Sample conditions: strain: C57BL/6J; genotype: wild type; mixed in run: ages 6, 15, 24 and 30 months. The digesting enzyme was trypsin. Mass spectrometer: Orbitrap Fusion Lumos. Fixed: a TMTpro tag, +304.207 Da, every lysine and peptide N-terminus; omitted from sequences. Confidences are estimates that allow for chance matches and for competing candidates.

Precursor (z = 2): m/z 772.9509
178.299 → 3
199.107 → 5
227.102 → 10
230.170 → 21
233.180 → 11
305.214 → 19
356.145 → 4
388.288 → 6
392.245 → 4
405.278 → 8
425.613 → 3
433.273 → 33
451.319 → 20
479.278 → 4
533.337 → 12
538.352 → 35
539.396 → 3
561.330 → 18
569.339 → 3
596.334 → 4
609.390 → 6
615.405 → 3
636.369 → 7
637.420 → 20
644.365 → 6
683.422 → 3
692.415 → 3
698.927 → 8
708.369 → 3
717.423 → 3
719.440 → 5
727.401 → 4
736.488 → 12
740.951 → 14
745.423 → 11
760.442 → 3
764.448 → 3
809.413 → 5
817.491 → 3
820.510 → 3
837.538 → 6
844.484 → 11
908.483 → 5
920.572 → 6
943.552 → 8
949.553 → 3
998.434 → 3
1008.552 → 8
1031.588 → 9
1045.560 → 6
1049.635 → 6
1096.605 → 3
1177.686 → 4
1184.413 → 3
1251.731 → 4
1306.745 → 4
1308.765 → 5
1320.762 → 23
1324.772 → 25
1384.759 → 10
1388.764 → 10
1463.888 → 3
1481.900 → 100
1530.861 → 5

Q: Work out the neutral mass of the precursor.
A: The calculation (m/z − 1.00728) × 2 returns 1543.887 Da.

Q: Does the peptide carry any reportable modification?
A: Yes. Modification list: oxidation on M3.

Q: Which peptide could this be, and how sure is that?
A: QQM[Oxidation]TVVSK (prob. 0.99)

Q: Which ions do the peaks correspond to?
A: 538.352 [y2], 433.273 [b1], 637.420 [y3], 451.319 [y1], 305.214 [tag ion], 561.330 [b2], 740.951 [precursor-64(2+)], 736.488 [y4], 533.337 [a2], 844.484 [b5-64], 405.278 [a1], 943.552 [b6-64], 920.572 [y6-64], 644.365 [b3-64], 837.538 [y5], 809.413 [b4], 908.483 [b5], 708.369 [b3], 820.510 [y5-17]

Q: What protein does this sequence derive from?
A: Aminomethyltransferase, mitochondrial (Amt, Q8CFA2), residues 384 to 391.

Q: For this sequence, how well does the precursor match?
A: The computed m/z is 772.9517; the error is therefore -1.1 ppm.